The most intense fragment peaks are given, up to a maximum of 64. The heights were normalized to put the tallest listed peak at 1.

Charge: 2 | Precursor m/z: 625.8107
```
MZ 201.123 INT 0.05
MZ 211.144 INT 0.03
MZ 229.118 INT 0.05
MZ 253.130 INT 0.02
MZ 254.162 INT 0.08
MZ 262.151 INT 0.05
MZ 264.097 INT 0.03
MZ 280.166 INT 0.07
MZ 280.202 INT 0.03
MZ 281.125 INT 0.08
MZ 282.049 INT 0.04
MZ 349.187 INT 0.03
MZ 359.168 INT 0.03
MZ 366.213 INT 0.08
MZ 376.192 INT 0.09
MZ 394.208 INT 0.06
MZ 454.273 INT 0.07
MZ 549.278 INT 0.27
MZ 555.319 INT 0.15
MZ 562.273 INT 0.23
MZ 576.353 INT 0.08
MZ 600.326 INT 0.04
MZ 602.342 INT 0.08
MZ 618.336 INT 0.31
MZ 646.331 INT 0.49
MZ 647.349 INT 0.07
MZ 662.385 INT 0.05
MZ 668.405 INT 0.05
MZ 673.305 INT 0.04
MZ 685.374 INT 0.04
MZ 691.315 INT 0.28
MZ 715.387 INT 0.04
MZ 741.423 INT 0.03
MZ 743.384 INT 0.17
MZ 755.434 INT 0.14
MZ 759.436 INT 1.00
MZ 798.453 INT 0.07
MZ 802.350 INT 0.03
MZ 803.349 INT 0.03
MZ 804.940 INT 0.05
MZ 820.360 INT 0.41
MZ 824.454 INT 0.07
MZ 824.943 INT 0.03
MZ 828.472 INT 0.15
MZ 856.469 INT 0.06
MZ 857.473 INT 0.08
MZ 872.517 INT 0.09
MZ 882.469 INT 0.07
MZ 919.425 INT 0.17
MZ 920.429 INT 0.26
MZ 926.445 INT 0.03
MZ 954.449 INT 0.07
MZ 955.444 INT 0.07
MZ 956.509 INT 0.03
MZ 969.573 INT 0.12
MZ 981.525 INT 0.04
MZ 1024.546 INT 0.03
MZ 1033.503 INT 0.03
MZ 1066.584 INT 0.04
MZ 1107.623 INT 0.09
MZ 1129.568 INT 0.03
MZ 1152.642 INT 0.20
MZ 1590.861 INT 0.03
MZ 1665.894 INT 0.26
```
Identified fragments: 262.151 = y2+ +SR, 662.385 = y6+, 759.436 = y7+ +P, 872.517 = y8+ +L, 969.573 = y9+ +P, 282.049 = b2+ +NS(+79.97), 741.423 = y7-H2O+, 281.125 = b3-H3PO4+, 394.208 = b4-H3PO4+
Call: NS(+79.97)PLPSSIISR (confident)
Chemical formula: C50H88N15O20P
Precursor mass error: +0.1 ppm
Backbone bonds with an ion: 5 of 10
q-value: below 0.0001
Observed mass: 1249.607 Da
Residues the ladder does not order: N1-S2, S6-I9, S10-R11

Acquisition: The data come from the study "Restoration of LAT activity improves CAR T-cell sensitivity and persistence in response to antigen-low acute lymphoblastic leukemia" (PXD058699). The material is from Homo sapiens. Cleavage enzyme: trypsin. The instrument was Q Exactive HF-X. Charge deconvolution was applied to those fragments whose charge was readable.